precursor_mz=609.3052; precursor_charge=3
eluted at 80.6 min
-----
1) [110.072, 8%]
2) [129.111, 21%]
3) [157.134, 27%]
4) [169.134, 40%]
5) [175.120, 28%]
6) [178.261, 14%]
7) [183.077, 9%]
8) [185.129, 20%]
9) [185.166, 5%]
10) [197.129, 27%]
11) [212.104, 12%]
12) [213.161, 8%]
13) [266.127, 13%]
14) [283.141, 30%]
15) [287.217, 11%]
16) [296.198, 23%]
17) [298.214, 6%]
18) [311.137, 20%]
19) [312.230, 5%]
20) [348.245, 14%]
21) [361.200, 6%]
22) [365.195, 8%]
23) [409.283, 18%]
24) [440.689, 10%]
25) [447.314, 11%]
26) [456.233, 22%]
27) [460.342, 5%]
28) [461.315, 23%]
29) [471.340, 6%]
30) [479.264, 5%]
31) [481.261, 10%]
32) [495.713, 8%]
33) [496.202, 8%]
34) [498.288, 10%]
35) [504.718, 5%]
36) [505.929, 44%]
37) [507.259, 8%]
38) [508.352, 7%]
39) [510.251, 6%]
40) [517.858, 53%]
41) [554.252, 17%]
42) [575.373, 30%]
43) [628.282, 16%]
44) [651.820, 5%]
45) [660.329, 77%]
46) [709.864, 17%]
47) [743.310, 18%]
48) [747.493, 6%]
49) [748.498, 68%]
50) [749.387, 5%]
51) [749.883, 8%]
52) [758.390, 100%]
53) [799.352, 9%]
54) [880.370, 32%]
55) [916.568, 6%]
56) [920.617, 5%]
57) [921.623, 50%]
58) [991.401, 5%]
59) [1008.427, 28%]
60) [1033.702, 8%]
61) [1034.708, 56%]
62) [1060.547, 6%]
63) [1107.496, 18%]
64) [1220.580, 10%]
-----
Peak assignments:
758.390  y_14++
660.329  y_12++
169.134  int(PV-CO)
880.370  y_8
283.141  a_4
1008.427  y_9
175.120  y_1
197.129  int(PV)
296.198  int(PVV)
456.233  y_4
311.137  b_4
1107.496  y_10
743.310  y_7
409.283  int(PVVL)
554.252  y_10++
709.864  y_13++
628.282  y_6
266.127  int(QH)
212.104  a_3
1220.580  y_11
440.689  y_8++
183.077  b_2
496.202  y_9-NH3++
507.259  b_6
213.161  int(VL)
495.713  y_9-H2O++
749.883  y_14-NH3++
365.195  int(VQH)
110.072  imm H
508.352  int(PVVLV)
504.718  y_9++
185.166  int(VL-CO)
479.264  a_6
991.401  y_9-NH3
312.230  int(VVL)
651.820  y_12-NH3++
749.387  y_14-H2O++
Leading candidate: [Gln->pyro-Glu]-QAGAPVVLVQHDGDSGHR (confidence 99%)
PTMs: cyclisation to pyroglutamate on the N-terminus
Calculated monoisotopic mass: 1824.8867 Da
Intensity explained: 56%
Protein: Probable isochorismatase protein (RHE_CH02341, Q2K7R5)
Location: 47-64
Taxon: Rhizobium etli
Neutral mass: 1824.894 Da
Order not shown by the fragments: Q1-A2, G3-A4, G13-D14, S15-H17

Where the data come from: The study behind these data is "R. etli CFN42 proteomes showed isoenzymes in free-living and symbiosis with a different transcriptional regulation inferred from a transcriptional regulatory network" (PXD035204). Sample: Rhizobium etli CFN 42. Recorded for this sample: strain: CFN42; material: bacteroids from root nodules; setting: symbiosis with Phaseolus vulgaris; time: 18 days post-inoculation. Enzymatic digestion was performed using trypsin. Spectra from LTQ, fragmentation method HCD.